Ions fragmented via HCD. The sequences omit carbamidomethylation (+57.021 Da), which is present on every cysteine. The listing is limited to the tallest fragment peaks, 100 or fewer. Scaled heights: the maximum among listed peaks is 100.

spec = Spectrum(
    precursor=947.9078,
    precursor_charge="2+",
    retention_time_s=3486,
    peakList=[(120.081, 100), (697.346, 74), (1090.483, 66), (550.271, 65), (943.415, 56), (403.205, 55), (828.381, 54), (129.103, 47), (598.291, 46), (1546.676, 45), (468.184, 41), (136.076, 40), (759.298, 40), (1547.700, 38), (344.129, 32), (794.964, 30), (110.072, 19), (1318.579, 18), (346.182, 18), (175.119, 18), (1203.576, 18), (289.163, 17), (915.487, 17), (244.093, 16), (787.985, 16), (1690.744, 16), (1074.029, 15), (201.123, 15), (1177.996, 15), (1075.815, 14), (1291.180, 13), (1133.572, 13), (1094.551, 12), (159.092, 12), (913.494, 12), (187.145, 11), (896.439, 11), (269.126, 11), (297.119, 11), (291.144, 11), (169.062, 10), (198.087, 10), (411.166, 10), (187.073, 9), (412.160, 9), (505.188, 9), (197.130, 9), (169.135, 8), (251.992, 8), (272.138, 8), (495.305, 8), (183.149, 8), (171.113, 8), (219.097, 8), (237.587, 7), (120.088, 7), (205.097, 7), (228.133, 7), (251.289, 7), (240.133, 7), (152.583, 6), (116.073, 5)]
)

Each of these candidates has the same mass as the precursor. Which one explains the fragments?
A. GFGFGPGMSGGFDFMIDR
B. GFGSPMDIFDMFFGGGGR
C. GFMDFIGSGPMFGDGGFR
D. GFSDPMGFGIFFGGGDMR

B - GFGSPMDIFDMFFGGGGR.

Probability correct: 90%
Peak identities: 120.081 (F immonium), 175.119 (y1), 205.097 (b2), 272.138 (y3-NH3), 289.163 (y3), 344.129 (internal-PMD), 346.182 (y4), 403.205 (y5), 550.271 (y6), 697.346 (y7), 828.381 (y8), 943.415 (y9), 1090.483 (y10), 1203.576 (y11), 1318.579 (y12), 1546.676 (y14), 1690.744 (y16)